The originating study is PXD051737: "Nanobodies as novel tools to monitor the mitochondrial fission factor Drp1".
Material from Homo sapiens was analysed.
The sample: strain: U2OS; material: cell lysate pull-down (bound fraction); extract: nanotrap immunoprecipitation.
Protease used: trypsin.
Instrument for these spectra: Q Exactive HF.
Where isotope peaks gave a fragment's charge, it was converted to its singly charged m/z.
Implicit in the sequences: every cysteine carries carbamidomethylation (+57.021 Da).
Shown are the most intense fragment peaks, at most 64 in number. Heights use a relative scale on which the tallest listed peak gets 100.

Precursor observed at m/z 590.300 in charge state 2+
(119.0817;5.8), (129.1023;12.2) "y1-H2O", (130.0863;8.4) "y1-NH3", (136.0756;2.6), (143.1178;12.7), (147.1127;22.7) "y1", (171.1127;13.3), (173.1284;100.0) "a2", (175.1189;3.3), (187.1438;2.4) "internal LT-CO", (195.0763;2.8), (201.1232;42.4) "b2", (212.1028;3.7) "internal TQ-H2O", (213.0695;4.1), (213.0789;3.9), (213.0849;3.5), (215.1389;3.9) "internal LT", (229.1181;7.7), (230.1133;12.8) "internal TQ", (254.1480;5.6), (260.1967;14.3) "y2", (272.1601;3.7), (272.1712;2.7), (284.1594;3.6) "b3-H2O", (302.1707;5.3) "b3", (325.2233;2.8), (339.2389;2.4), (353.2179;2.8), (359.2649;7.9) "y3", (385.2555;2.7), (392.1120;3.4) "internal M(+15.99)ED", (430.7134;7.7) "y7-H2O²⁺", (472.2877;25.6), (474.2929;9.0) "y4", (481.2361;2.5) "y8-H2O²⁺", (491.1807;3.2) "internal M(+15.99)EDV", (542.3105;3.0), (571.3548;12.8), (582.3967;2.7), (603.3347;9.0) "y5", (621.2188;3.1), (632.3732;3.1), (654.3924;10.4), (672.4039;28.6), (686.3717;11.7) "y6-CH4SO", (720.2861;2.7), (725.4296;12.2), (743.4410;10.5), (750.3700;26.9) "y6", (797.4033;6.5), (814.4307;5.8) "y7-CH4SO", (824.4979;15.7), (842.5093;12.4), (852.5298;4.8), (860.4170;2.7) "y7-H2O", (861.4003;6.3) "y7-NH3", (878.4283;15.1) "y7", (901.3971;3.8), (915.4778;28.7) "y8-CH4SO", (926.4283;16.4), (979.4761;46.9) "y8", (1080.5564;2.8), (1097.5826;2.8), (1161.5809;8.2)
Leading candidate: SLTQM(+15.99)EDVLK (0.99)
PTMs: oxidation on M5; Monoisotopic mass: 1178.5853 Da; Intensity explained: 61%; Observed mass: 1178.585 Da; Residues whose order the peaks leave open: S1-L2